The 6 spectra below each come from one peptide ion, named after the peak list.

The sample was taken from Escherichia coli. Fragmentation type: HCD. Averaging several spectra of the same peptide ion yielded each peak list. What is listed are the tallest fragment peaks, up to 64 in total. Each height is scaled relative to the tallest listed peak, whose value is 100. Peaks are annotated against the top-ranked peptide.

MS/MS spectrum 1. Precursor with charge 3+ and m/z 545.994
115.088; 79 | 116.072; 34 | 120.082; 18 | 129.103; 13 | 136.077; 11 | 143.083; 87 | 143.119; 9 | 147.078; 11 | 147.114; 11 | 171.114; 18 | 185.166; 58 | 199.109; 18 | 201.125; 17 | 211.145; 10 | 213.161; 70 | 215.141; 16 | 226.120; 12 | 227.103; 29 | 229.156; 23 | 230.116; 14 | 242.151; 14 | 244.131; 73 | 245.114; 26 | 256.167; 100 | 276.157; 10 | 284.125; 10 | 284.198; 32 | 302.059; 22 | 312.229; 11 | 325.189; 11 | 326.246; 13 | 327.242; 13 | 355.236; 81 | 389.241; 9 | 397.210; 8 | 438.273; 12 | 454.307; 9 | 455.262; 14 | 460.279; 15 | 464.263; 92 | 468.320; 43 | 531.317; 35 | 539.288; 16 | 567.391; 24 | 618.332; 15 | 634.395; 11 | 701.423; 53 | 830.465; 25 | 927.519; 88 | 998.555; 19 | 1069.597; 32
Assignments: {"147.114": "y(1) +K", "276.157": "y(2) +E", "389.241": "y(3) +L", "460.279": "y(4) +A", "531.317": "y(5) +A", "701.423": "y(7) +GI", "830.465": "y(8) +E", "927.519": "y(9) +P", "464.263": "y(9)^2", "998.555": "y(10) +A", "1069.597": "y(11) +A", "143.083": "b(1) +[+43.0058]-V", "256.167": "b(2) +L", "355.236": "b(3) +V", "468.320": "b(4) +L", "567.391": "b(5) +V", "129.103": "y(1)-H2O", "455.262": "y(9)-H2O^2", "115.088": "a(1)", "327.242": "a(3)", "143.119": "VA-CO internal", "171.114": "VA internal", "185.166": "LV-CO internal", "199.109": "PE-CO internal", "213.161": "LV internal", "227.103": "PE internal", "242.151": "VAA internal", "284.125": "PEG internal", "284.198": "LVA internal", "312.229": "VLV internal", "326.246": "LVL internal", "397.210": "PEGI internal", "539.288": "PEGIAA internal"}
Best hit: [+43.0058]-VLVLVAAPEGIAALEK
Chance of being right: 0.99
Source protein: Uracil phosphoribosyltransferase (upp, P0A8F0)
Residues: 156-171
Order not fixed by the main ion series: G10-I11

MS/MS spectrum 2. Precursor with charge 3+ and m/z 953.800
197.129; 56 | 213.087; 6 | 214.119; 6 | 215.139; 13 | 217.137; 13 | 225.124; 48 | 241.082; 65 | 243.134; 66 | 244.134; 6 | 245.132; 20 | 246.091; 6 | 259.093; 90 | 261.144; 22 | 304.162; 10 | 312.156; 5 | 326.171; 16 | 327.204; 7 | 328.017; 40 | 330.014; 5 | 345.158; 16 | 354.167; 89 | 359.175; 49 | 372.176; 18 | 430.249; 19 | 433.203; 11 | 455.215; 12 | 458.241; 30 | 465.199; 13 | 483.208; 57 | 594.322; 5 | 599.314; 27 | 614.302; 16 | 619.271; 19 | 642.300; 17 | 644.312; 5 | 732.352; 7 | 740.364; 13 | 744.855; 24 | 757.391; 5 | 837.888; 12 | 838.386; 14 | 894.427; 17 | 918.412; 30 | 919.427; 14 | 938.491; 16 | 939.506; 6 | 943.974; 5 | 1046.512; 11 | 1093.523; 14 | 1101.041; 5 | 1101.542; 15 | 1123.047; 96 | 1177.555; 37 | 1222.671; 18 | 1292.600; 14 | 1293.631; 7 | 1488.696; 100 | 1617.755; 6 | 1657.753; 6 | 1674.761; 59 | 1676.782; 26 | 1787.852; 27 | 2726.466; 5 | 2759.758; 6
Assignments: {"304.162": "y(2) +ER", "433.203": "y(3) +E", "619.271": "y(5) +GE", "732.352": "y(6) +I", "918.412": "y(8) +GE", "1046.512": "y(9) +K", "1177.555": "y(10) +M", "1292.600": "y(11) +D", "1488.696": "y(13) +PV", "744.855": "y(13)^2", "1617.755": "y(14) +E", "1674.761": "y(15) +G", "837.888": "y(15)^2", "1787.852": "y(16) +L", "894.427": "y(16)^2", "943.974": "y(17)^2 +V", "599.314": "b(5)", "1657.753": "y(15)-NH3", "312.156": "PVD internal", "326.171": "EPV internal", "327.204": "NVL internal", "838.386": "y(15)^2 13C", "919.427": "y(8) 13C"}
Best hit: [+100.0160]-ATLGRIM[+15.9949]NVLGEPVDMKGEIGEEER
Chance of being right: 0.99
Source protein: ATP synthase subunit beta (atpD, P0ABB4)
Residues: 83-107
Order not fixed by the main ion series: A1-R5, I6-N8, P13-V14, G18-E19, G21-E22, E24-R25

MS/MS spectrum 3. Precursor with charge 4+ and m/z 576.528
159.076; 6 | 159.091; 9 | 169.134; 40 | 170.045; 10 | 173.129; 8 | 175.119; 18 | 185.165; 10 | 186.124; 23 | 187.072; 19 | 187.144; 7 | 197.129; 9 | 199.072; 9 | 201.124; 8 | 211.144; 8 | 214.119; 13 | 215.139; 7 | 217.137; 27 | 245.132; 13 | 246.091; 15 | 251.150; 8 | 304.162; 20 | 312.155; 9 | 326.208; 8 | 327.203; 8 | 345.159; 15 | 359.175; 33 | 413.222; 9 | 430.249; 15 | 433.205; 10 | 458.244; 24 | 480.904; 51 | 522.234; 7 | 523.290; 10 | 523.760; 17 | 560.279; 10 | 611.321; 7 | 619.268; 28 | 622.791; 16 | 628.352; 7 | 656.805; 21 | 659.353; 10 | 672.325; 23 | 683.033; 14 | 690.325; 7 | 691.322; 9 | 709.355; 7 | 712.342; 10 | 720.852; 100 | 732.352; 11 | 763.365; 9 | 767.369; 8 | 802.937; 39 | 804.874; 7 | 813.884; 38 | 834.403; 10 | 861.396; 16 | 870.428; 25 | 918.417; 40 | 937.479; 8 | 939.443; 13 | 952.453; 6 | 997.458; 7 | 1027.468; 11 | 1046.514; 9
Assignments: {"175.119": "y(1) +R", "304.162": "y(2) +E", "433.205": "y(3) +E", "619.268": "y(5) +GE", "732.352": "y(6) +I", "861.396": "y(7) +E", "918.417": "y(8) +G", "245.132": "b(2) +IM", "359.175": "b(3) +N", "458.244": "b(4) +V", "628.352": "b(6) +LG", "611.321": "b(6)-NH3", "834.403": "b(15)-NH3^2", "217.137": "a(2)", "430.249": "a(4)", "312.155": "PVD internal", "327.203": "NVL internal", "345.159": "MNV internal"}
Best hit: IMNVLGEPVDM[+15.9949]K[+42.0106]GEIGEEER
Chance of being right: 0.98
Source protein: ATP synthase subunit beta (atpD, P0ABB4)
Residues: 88-107
Order not fixed by the main ion series: I1-M2, L5-G6, E7-K12, G16-E17

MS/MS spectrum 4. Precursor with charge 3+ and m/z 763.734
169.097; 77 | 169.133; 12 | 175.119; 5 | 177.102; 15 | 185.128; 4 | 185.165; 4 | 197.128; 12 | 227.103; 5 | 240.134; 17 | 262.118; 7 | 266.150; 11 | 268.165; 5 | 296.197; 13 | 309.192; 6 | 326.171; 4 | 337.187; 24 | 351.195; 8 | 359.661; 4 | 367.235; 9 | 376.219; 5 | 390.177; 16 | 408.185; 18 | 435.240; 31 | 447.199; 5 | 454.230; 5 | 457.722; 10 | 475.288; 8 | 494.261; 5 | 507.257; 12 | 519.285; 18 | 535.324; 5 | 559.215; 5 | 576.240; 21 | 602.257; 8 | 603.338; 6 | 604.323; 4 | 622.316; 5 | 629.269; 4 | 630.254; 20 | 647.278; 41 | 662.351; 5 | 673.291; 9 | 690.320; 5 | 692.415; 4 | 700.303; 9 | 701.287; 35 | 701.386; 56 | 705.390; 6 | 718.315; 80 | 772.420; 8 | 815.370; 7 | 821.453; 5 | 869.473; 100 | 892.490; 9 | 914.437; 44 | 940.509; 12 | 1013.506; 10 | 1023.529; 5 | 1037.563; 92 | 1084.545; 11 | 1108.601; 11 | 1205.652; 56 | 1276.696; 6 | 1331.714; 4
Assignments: {"376.219": "y(3) +QTK", "475.288": "y(4) +V", "701.386": "y(6) +PE", "351.195": "y(6)^2", "772.420": "y(7) +A", "869.473": "y(8) +P", "435.240": "y(8)^2", "940.509": "y(9) +A", "1037.563": "y(10) +P", "519.285": "y(10)^2", "1108.601": "y(11) +A", "1205.652": "y(12) +P", "1276.696": "y(13) +A", "262.118": "b(2) +[+57.0215]-FG", "390.177": "b(3) +Q", "447.199": "b(4) +G", "576.240": "b(5) +E", "647.278": "b(6) +A", "718.315": "b(7) +A", "815.370": "b(8) +P", "914.437": "b(9) +V", "1013.506": "b(10) +V", "1084.545": "b(11) +A", "559.215": "b(5)-NH3", "629.269": "b(6)-H2O", "630.254": "b(6)-NH3", "700.303": "b(7)-H2O", "701.287": "b(7)-NH3", "177.102": "a(1)", "690.320": "a(7)", "169.097": "AP internal", "169.133": "PV-CO internal", "197.128": "PV internal", "227.103": "PE internal", "240.134": "AAP internal", "266.150": "PAP internal", "268.165": "APV internal", "296.197": "PVV internal", "326.171": "PEV internal", "337.187": "APAP internal", "367.235": "APVV internal", "454.230": "PEVQ internal", "494.261": "PAPEV internal", "535.324": "PVVAPA internal", "622.316": "PAPEVQ internal"}
Best hit: [+57.0215]-FGQGEAAPVVAPAPAPAPEVQTK
Chance of being right: 0.98
Source protein: Outer membrane protein A (ompA, P0A910)
Residues: 191-213
Order not fixed by the main ion series: F1-G2, P18-E19, Q21-K23

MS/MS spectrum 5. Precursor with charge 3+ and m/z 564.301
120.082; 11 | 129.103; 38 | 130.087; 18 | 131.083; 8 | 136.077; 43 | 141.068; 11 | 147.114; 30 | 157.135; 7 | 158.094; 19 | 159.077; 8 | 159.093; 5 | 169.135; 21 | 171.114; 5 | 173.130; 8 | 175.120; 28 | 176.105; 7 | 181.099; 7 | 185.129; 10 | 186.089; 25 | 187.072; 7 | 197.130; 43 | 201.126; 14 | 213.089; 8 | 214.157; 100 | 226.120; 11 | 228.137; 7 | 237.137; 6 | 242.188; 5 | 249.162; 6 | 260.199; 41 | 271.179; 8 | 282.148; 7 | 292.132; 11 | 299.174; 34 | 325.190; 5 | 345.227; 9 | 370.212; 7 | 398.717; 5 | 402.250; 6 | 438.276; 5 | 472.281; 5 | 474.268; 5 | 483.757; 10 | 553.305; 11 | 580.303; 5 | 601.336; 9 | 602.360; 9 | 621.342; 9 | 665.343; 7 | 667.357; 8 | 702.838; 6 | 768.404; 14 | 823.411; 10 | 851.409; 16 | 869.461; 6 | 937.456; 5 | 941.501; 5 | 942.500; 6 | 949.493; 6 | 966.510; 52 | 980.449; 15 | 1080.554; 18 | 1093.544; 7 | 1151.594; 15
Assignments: {"175.120": "y(1) +R", "667.357": "y(5)", "768.404": "y(6) +T", "869.461": "y(7) +T", "966.510": "y(8) +P", "483.757": "y(8)^2", "1080.554": "y(9) +N", "1151.594": "y(10) +A", "158.094": "y(1)-NH3", "214.157": "a(2)", "299.174": "INA internal", "370.212": "NALA internal", "136.077": "Imm-Y"}
Best hit: [+57.0215]-AINALANPTTNSYKR
Chance of being right: 0.99
Source protein: Glutamine synthetase (glnA, P0A9C5)
Residues: 308-322
Order not fixed by the main ion series: A1-L5, N11-K14

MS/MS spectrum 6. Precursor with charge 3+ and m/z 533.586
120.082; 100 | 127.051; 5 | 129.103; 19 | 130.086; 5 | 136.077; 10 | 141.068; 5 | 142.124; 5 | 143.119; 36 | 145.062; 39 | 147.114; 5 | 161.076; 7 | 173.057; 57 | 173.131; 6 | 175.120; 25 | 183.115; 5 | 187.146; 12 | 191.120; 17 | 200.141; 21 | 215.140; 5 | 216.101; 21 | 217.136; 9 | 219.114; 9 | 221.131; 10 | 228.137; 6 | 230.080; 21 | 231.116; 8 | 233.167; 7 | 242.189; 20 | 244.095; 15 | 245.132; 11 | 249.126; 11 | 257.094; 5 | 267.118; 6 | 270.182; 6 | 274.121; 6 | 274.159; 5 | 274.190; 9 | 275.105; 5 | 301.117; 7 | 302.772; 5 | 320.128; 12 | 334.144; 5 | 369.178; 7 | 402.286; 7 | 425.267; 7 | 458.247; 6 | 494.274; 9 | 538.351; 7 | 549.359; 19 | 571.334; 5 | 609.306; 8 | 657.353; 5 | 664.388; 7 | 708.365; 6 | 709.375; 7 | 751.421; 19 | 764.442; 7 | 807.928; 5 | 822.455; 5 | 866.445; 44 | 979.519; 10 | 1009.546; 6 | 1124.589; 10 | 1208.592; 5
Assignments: {"175.120": "y(1) +R", "274.190": "y(2) +V", "402.286": "y(3) +K", "549.359": "y(4) +F", "664.388": "y(5) +D", "751.421": "y(6) +S", "866.445": "y(7) +D", "979.519": "y(8) +L", "1208.592": "y(10) +DN", "173.057": "b(1) +[+43.0058]-E", "320.128": "b(2) +F", "145.062": "a(1)", "191.120": "FA-CO internal", "200.141": "NL-CO internal", "219.114": "FA internal", "228.137": "NL internal", "230.080": "DN internal", "301.117": "ADN internal", "334.144": "FAD internal", "120.082": "Imm-F"}
Best hit: [+43.0058]-EFADNLDSDFKVR
Chance of being right: 0.99
Source protein: Small ribosomal subunit protein uS3 (rpsC, P0A7V3)
Residues: 28-40
Order not fixed by the main ion series: D4-N5